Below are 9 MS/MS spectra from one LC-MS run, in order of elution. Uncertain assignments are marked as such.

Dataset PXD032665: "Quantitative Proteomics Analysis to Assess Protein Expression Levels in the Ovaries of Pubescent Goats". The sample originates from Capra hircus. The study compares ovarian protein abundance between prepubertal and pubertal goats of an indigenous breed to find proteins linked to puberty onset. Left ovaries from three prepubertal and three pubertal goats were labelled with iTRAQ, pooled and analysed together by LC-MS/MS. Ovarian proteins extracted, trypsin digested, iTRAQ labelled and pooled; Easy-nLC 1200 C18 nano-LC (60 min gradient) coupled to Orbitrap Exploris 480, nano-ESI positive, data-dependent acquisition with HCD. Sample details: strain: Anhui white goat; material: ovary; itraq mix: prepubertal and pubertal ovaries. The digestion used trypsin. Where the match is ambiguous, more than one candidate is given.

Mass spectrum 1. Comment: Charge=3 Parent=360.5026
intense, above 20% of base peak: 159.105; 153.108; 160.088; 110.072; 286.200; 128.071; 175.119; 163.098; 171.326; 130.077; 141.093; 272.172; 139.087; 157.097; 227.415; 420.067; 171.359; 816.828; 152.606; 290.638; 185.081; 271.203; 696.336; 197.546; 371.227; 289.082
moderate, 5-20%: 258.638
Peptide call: no peptide assigned

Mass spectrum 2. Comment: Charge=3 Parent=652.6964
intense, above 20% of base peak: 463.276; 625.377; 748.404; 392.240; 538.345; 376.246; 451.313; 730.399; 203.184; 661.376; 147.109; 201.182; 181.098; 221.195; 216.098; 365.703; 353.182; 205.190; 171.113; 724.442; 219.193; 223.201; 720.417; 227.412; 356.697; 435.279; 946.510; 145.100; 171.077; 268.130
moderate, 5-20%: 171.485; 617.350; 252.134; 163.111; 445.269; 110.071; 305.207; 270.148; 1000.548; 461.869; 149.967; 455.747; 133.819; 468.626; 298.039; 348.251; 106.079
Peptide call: [iTRAQ8plex]-SAPTSPTATNVSSK[iTRAQ8plex] - almost certain
Assignments:
305.21 → cleaved tag
392.24 → b1
435.28 → a2
445.27 → b2-H2O
451.31 → y1
463.28 → b2
538.35 → y2
625.38 → y3
661.38 → b4
724.44 → y4
730.40 → b5-H2O
748.40 → b5
946.51 → b7

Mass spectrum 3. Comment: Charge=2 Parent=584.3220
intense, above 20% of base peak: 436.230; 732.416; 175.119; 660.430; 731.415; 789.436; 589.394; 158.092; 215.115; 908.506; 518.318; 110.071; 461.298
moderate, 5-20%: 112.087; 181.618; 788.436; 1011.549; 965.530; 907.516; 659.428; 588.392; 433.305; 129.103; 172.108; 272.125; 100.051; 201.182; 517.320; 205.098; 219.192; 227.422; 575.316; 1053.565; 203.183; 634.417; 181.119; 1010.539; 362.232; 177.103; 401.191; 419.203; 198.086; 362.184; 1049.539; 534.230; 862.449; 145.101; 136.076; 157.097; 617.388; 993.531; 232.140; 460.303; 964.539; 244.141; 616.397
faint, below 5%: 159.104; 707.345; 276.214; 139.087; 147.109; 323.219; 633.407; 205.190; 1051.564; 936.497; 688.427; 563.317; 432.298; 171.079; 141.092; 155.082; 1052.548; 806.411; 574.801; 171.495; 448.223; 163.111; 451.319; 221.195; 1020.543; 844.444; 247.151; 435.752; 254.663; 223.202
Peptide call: no reliable match

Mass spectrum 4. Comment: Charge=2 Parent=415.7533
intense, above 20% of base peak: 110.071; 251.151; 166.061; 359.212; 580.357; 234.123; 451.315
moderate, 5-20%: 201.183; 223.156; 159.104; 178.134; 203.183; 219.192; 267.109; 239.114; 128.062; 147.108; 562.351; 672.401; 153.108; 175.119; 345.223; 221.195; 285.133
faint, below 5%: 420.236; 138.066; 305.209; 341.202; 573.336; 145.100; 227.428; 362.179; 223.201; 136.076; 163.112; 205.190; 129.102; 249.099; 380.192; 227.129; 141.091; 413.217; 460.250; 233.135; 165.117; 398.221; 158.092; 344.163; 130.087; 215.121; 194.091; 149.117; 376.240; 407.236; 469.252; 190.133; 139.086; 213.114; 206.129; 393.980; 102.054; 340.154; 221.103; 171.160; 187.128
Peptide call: no peptide assigned

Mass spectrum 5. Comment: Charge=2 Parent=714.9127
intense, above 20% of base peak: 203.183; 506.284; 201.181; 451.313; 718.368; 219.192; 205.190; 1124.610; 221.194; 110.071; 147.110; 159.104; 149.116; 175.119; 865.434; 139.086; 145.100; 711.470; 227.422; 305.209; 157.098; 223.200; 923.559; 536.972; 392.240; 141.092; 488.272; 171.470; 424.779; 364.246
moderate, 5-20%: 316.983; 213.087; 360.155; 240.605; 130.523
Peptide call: [iTRAQ8plex]-SNPDFLK[iTRAQ8plex] - more likely than not
Assignments:
360.16 → int. PDF
364.25 → a1
392.24 → b1
451.31 → y1
488.27 → b2-H2O
506.28 → b2
711.47 → y3
718.37 → b4
865.43 → b5
923.56 → y5

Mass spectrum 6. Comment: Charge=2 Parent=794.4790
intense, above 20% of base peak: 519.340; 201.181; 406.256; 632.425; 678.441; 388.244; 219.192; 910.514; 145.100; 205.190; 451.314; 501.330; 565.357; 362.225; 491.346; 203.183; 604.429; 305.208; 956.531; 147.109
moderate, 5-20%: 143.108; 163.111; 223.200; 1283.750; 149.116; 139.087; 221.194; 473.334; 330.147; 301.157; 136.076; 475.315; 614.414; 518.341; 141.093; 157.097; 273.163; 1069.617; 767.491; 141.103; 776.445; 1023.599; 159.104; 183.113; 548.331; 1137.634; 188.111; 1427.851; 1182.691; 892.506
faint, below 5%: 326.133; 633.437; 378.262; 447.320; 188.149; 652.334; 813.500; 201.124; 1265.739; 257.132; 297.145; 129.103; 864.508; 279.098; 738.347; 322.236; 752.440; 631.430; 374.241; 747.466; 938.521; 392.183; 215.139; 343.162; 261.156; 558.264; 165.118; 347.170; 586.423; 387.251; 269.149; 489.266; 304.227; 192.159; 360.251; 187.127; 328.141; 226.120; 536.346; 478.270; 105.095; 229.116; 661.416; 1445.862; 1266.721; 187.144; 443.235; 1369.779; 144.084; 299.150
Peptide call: unknown

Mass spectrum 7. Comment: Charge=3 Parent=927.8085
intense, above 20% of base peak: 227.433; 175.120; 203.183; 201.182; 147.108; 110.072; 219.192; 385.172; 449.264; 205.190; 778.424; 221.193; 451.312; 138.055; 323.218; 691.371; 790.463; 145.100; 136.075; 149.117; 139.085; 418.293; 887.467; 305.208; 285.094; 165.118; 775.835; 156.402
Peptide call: no peptide assigned

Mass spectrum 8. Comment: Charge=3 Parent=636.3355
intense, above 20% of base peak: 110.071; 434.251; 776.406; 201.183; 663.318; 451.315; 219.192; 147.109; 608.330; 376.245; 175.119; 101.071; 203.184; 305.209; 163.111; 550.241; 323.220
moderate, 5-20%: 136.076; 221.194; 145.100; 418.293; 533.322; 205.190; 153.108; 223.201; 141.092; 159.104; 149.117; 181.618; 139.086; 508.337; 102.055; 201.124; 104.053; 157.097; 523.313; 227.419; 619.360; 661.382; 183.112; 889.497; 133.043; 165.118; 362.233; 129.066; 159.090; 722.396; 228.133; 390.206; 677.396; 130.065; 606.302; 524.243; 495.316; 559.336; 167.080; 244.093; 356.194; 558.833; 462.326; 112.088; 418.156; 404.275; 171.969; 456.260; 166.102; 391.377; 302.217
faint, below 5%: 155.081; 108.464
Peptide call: [iTRAQ8plex]-EVQDLNQLLC[Carbamidomethyl]SQR - highly likely
Assignments:
101.07 → immonium Q
102.06 → immonium E
112.09 → immonium R-NH3
133.04 → immonium C(cam)
175.12 → y1
305.21 → cleaved tag
390.21 → y3
434.25 → b1
533.32 → b2
550.24 → y4
661.38 → b3
663.32 → y5
776.41 → b4
889.50 → b5

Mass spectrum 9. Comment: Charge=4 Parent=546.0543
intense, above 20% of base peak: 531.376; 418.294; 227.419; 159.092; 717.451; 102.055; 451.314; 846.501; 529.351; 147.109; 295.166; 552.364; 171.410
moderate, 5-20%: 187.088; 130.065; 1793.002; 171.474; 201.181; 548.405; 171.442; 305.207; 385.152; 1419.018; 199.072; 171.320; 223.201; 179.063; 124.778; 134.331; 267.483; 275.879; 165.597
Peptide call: not identified